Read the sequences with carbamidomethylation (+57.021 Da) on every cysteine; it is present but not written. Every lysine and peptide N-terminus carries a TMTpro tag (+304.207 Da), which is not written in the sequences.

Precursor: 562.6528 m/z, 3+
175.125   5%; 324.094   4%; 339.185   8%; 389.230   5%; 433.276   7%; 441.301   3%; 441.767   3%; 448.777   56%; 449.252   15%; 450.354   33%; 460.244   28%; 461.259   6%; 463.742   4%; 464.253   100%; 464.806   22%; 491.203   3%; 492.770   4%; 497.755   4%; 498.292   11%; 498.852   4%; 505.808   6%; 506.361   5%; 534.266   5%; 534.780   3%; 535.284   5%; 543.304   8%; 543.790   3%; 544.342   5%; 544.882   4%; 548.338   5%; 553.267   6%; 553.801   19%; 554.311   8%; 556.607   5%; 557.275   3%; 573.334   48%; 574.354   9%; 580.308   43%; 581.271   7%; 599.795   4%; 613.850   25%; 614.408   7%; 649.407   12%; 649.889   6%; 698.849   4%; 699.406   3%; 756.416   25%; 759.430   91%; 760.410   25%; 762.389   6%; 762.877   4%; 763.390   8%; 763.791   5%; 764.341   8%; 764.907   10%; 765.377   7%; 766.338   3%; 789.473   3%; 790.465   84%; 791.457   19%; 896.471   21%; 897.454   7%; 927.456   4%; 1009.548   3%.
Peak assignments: b6 2+ = 464.253 | y6 = 759.430 | b5 = 790.465 | y5 = 573.334 | y4 = 460.244 | b8 2+ = 613.850 | b11 2+ = 756.416 | y7 = 896.471 | y9 2+ = 553.801 | b5 isotope = 791.457 | y9 2+ isotope = 554.311 | b2 = 433.276 | y1 = 175.125 | y8 = 1009.548
Assignment: GAFPLHWLAVDR (99%)
Modifications: only the fixed ones; Elemental formula: C74[13C]7H121N19[15N]2O18; Monoisotopic mass: 1684.9374 Da; Share of listed intensity explained: 53%; Bonds covered: 8 of 11; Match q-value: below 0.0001; From protein: Siderophore synthetase superfamily, group A, Siderophore synthetase large component, acetyltransferase (KY5_5927, A0A291QHM7); Protein's organism: Streptomyces formicae

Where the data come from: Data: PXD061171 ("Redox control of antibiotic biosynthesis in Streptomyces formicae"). The sample derives from Streptomyces formicae. The sample: material: whole-cell biomass; medium: SFM agar; time: 5 days growth. Protease for the digest: trypsin. Peptides were fragmented with CID and the spectra were recorded on Orbitrap Eclipse.